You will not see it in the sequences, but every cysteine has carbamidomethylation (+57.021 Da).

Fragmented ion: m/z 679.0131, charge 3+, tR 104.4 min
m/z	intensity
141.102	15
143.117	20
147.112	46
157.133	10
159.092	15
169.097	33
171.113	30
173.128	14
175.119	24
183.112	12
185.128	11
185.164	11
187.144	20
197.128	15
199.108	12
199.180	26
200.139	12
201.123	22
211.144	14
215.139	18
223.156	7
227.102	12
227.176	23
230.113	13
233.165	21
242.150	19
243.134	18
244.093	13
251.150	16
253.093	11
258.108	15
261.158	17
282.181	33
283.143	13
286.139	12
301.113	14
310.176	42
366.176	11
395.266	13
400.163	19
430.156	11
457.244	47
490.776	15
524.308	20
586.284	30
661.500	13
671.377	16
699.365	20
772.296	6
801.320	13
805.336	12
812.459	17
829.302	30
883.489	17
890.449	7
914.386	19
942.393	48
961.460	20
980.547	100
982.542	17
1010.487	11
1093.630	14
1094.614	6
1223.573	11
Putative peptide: IGDQEFDHLPALLEFYK (confidence 0.99)
Modified residues: none; Monoisotopic mass: 2034.0098 Da; Intensity explained: 71%; Backbone bonds with an ion: 13 of 16; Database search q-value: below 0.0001; Source protein: Crk-like protein (CRKL, P46109); Species: Homo sapiens
Labelled peaks: [(147.112, "y1"), (310.176, "y2"), (457.244, "y3"), (586.284, "y4"), (699.365, "y5"), (812.459, "y6"), (883.489, "y7"), (980.547, "y8"), (490.776, "y8++"), (1093.630, "y9"), (961.460, "y16++"), (171.113, "b2"), (286.139, "b3"), (805.336, "b7"), (942.393, "b8"), (1223.573, "b11"), (143.117, "a2"), (141.102, "int. PA-CO"), (157.133, "int. AL-CO"), (169.097, "int. PA"), (185.128, "int. AL"), (199.180, "int. LL-CO"), (211.144, "int. LP"), (215.139, "int. LE-CO"), (223.156, "int. HL-CO"), (227.176, "int. LL"), (230.113, "int. QE-CO"), (243.134, "int. LE"), (244.093, "int. DQ"), (251.150, "int. HL"), (253.093, "int. DH"), (258.108, "int. QE"), (282.181, "int. LPA"), (301.113, "int. GDQ"), (366.176, "int. DHL"), (395.266, "int. LPAL"), (400.163, "int. FDH"), (430.156, "int. GDQE"), (524.308, "int. PALLE"), (671.377, "int. PALLEF")]

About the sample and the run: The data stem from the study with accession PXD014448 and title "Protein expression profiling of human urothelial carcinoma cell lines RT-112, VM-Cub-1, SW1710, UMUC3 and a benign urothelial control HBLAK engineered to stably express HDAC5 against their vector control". The sample was prepared from Homo sapiens. Sample details: strain: UM-UC-3; material: cultured cells; genotype: empty vector control; health: urothelial carcinoma; medium: DMEM GlutaMAX with 10% fetal calf serum. Peptides were produced with trypsin as the protease. The instrument in this experiment was Q Exactive; ions were fragmented by HCD.